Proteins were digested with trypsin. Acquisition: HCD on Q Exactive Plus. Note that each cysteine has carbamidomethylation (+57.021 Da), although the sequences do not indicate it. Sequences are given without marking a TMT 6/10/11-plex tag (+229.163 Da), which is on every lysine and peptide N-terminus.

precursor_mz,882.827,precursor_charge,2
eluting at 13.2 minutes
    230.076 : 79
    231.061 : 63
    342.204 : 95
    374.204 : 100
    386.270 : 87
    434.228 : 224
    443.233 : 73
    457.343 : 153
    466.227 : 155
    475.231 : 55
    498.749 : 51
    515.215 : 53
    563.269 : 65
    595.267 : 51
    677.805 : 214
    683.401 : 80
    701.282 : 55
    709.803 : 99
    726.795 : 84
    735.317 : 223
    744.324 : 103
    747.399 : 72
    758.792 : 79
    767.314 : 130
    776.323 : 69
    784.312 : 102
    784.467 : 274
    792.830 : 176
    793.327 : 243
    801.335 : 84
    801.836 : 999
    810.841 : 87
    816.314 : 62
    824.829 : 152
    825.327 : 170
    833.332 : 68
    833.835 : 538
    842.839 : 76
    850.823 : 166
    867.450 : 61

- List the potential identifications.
  RVM(+15.99)DS(+79.97)DEENDDD
Conf.: firm

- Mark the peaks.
  y2-H2O (231.061) | b1 (386.270) | a2 (457.343) | b6-H3PO4++ (466.227) | b6++ (515.215) | b8-H3PO4++ (595.267) | b4-CH4SO (683.401) | b9++ (701.282) | b10-H3PO4++ (709.803) | b4 (747.399) | b10++ (758.792) | b11-H3PO4++ (767.314) | parent-H3PO4++ (833.835) | parent-CH4SO++ (850.823)

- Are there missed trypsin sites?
  1, on the C-terminal side of R1.

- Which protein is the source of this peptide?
  Programmed cell death protein 5 (pdcd5, Q7ZUZ4), residues 117 to 128.